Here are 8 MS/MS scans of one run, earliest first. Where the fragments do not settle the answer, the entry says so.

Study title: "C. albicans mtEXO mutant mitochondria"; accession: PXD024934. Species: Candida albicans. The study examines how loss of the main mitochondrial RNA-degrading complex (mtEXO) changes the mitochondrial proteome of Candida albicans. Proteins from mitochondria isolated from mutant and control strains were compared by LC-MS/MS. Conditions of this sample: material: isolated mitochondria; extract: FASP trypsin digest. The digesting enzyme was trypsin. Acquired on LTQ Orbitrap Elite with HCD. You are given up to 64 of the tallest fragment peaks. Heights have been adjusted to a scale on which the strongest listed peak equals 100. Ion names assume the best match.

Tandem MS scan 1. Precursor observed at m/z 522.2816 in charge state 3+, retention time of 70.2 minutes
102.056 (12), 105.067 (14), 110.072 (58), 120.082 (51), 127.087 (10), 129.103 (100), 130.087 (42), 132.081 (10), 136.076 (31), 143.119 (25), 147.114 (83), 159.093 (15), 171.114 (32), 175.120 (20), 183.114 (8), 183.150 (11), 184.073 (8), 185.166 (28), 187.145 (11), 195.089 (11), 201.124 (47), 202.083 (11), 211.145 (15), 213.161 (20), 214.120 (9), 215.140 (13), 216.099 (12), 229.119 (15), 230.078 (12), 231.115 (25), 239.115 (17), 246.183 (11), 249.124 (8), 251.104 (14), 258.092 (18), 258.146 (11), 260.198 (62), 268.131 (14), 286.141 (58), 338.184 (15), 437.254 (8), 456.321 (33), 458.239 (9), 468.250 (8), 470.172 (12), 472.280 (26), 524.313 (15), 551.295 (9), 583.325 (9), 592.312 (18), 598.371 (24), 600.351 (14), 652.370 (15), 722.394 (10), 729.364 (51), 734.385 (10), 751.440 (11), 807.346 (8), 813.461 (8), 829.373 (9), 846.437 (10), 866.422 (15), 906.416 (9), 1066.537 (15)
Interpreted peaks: 147.114 y1, 260.198 y2, 472.280 y4, 729.364 y6, 866.422 y7, 1066.537 y9, 171.114 b2, 286.141 b3, 129.103 y1-18, 130.087 y1-17, 268.131 b3-18, 143.119 a2, 258.146 a3, 338.184 int(TVH), 437.254 int(VTVH), 470.172 int(PC[+57.0215]PD), 110.072 immonium H
Proposed peptide: LGDIVTVHPC[+57.0215]PDIK isolated at M+1 (0.99)
Elemental formula: C69H114N18O21S; Bond coverage: 8 of 13; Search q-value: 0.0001; Residues the ladder does not order: L1-G2, I4-V5, T6-V7, P9-C10, P11-D12

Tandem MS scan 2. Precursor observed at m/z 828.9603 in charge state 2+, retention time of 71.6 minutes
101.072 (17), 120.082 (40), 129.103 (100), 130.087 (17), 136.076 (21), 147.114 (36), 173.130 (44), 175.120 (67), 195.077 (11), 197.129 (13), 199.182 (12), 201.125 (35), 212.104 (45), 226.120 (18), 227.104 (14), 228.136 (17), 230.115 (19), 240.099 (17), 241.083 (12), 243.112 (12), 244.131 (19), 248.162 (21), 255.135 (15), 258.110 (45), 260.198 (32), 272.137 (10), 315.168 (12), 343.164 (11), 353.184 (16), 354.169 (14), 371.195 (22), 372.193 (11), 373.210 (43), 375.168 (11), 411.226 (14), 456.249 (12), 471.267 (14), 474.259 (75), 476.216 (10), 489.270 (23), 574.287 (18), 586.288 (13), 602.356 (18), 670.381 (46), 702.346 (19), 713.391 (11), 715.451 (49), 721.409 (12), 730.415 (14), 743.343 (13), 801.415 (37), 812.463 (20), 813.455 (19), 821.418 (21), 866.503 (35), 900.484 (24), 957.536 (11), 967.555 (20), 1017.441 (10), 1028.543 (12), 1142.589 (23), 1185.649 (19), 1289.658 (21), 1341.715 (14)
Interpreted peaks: 147.114 y1, 260.198 y2, 489.270 y4, 602.356 y5, 730.415 y6, 957.536 y8, 1185.649 y10, 721.409 y12^2, 586.288 b5, 129.103 y1-18, 130.087 y1-17, 713.391 y6-17, 812.463 y7-17, 101.072 immonium Q
Proposed peptide: VDKQDLQVQINDLK isolated at M+1 (0.90)
Elemental formula: C71H122N20O25; Bond coverage: 9 of 13; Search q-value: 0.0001; Residues the ladder does not order: V1-D2, K3-Q4, Q7-V8, N11-D12

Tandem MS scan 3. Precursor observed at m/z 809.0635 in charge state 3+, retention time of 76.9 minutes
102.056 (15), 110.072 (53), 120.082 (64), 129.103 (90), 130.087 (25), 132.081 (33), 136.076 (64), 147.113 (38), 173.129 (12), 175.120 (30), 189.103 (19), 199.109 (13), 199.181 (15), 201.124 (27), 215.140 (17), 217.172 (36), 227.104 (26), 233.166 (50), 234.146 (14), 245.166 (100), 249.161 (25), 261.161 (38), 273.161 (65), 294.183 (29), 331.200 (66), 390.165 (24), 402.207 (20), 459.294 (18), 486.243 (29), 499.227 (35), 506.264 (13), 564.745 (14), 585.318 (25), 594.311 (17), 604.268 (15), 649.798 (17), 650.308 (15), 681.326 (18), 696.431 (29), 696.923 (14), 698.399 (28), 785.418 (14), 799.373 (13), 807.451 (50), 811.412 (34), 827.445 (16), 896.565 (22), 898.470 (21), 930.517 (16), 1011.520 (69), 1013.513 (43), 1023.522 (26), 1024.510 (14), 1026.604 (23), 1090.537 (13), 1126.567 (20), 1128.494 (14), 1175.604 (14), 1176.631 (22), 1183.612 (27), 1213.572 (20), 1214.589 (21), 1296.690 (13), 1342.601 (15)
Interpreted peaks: 175.120 y1, 486.243 y4, 585.318 y5, 698.399 y6, 827.445 y7, 898.470 y8, 1013.513 y9, 1183.612 y11, 1296.690 y12, 499.227 b8^2, 1128.494 b9, 564.745 b9^2, 649.798 b11^2, 799.373 b14^2, 102.056 immonium E, 110.072 immonium H
Proposed peptide: KEIEEHC[+57.0215]AMLGLDAELVSHSR isolated at M+1 (0.99)
Elemental formula: C101H166N30O35S2; Bond coverage: 11 of 20; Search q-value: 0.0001; Residues the ladder does not order: K1-A8, S18-S20

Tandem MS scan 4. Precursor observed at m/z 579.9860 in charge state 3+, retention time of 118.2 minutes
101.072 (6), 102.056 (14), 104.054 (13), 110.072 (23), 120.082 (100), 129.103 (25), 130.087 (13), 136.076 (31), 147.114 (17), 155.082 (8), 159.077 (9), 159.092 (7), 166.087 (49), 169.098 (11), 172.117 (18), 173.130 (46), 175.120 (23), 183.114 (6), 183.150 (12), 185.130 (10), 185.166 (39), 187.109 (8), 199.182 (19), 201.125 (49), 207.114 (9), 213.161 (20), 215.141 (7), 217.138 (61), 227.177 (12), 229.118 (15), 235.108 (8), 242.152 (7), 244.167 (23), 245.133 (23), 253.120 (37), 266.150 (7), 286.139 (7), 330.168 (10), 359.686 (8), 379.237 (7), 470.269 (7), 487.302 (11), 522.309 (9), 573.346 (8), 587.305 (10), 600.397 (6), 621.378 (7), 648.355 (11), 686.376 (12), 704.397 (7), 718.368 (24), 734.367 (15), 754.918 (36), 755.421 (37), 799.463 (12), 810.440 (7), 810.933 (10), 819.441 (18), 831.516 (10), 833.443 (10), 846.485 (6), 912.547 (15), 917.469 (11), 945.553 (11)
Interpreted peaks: 175.120 y1, 487.302 y4, 573.346 y9^2, 704.397 y11^2, 754.918 y12^2, 819.441 y13^2, 229.118 b2, 330.168 b3, 810.440 y13-18^2, 810.933 y13-17^2, 201.125 a2, 101.072 immonium Q, 102.056 immonium E, 120.082 immonium F, 755.421 y12^2 isotope
Proposed peptide: VETFDREFLLQIAR isolated at M+1 (0.85)
Elemental formula: C79H125N21O23; Bond coverage: 6 of 13; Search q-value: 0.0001; Residues the ladder does not order: F4-D5, R6-L10, Q11-A13

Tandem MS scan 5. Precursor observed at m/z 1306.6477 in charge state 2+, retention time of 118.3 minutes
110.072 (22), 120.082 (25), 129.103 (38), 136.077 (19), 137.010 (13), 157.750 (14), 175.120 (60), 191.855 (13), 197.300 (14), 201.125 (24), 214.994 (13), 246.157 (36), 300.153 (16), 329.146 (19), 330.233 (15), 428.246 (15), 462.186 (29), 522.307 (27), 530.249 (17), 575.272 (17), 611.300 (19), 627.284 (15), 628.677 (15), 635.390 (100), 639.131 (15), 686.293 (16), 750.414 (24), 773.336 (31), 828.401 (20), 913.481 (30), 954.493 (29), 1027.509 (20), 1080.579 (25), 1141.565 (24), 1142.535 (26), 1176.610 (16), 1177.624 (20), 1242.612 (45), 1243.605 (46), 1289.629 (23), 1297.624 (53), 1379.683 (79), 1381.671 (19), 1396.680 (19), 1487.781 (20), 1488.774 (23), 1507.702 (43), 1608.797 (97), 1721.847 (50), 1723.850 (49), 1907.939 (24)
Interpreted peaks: 175.120 y1, 246.157 y2, 522.307 y4, 635.390 y5, 750.414 y6, 913.481 y7, 1027.509 y8, 1141.565 y9, 1242.612 y10, 1379.683 y11, 1507.702 y12, 1608.797 y13, 1721.847 y14, 1907.939 y16, 954.493 y16^2, 462.186 b5, 575.272 b6, 329.146 b4-18, 686.293 b7-18, 773.336 b8-18, 1297.624 prec-17^2, 110.072 immonium H, 136.077 immonium Y, 1243.605 y10 isotope
Proposed peptide: SSTADLESVITQHTNNYDLYIAR isolated at M+1 (0.99)
Elemental formula: C112H175N31O41; Bond coverage: 16 of 22; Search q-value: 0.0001; Residues the ladder does not order: S1-D5, S8-V9, Y20-I21

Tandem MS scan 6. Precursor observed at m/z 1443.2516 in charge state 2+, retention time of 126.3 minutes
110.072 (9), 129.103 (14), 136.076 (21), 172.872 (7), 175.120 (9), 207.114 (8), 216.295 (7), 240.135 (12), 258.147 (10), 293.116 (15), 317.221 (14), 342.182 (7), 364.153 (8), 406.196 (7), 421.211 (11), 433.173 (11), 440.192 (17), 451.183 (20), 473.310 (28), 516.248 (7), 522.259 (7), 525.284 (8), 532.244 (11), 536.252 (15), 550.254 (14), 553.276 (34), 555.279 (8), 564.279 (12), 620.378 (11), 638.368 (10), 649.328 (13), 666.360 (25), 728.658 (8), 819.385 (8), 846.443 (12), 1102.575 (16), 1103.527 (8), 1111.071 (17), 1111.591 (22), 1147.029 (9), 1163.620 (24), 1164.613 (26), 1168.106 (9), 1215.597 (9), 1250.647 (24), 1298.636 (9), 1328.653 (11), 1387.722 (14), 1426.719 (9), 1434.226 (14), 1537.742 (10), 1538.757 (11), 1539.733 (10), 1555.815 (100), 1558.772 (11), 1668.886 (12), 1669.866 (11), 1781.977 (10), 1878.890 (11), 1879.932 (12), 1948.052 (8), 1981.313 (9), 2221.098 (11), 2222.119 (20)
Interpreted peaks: 317.221 y3, 473.310 y5, 620.378 y6, 1163.620 y11, 1250.647 y12, 1387.722 y13, 1555.815 y15, 1668.886 y16, 1781.977 y17, 1111.071 y21^2, 258.147 b3, 421.211 b4, 550.254 b5, 1215.597 b11, 129.103 y1-18, 1538.757 y15-17, 1102.575 y21-17^2, 240.135 b3-18, 532.244 b5-18, 522.259 a5, 293.116 int(YE), 364.153 int(AYE), 406.196 int(YEL), 440.192 int(PNNN), 451.183 int(SAYE), 553.276 int(PNNNL), 666.360 int(PNNNLI), 110.072 immonium H, 136.076 immonium Y
Proposed peptide: VSAYELPNNNLIPAHSPFGNQFGVGIK isolated at M+2 (0.85)
Elemental formula: C132H199N35O38; Bond coverage: 13 of 26; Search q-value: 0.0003; Residues the ladder does not order: V1-A3, P7-N10, P13-A14, P17-Q21, G23-V24, G25-K27

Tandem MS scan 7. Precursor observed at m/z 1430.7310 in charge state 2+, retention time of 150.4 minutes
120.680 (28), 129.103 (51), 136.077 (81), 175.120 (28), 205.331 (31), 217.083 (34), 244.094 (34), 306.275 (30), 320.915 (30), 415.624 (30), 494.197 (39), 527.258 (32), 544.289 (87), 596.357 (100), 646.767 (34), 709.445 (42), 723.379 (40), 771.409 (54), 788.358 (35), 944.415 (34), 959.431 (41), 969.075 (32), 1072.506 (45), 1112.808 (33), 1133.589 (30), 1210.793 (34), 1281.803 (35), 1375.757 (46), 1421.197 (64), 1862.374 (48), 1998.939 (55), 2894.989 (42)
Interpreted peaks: 175.120 y1, 544.289 y5, 771.409 y7, 217.083 b2, 494.197 b4, 959.431 b8, 1072.506 b9, 527.258 y5-17, 1421.197 prec-17^2, 136.077 immonium Y
Proposed peptide: SEYNLSQHLANNLIDLYVNLPSANR isolated at M+2 (0.65); else SEYNLSQHLAN[+0.9840]NLIDLYVNLPSANR isolated at M+1 (0.10); else SEYNLSQHLANN[+0.9840]LIDLYVNLPSANR isolated at M+1 (0.10)
The 1 Da shift has two readings: isotope or deamidation.

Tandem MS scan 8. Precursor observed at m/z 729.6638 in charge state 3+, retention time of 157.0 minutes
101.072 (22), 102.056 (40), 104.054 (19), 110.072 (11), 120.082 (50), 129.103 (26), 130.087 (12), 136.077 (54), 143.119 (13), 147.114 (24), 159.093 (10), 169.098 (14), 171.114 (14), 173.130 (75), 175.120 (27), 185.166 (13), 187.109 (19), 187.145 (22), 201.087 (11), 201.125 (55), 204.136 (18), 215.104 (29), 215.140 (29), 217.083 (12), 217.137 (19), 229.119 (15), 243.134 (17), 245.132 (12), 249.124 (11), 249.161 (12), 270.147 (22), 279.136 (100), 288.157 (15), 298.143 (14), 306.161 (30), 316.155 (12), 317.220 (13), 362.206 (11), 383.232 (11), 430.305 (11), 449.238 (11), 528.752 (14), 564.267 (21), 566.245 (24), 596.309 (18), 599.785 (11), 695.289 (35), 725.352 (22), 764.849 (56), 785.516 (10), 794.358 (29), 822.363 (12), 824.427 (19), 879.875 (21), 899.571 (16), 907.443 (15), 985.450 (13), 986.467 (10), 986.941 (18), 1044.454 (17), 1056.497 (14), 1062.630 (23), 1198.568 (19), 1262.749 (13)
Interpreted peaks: 175.120 y1, 306.161 y2, 566.245 y4, 695.289 y5, 794.358 y6, 907.443 y7, 822.363 y13^2, 879.875 y14^2, 986.941 y16^2, 1044.454 y17^2, 215.104 b2, 316.155 b3, 298.143 b3-18, 187.109 a2, 288.157 a3, 102.056 immonium E, 104.054 immonium M
Proposed peptide: VDTIDDPEMLELVEMEMR + a sodium ion in place of a proton (+21.982 Da) (site open) (0.90)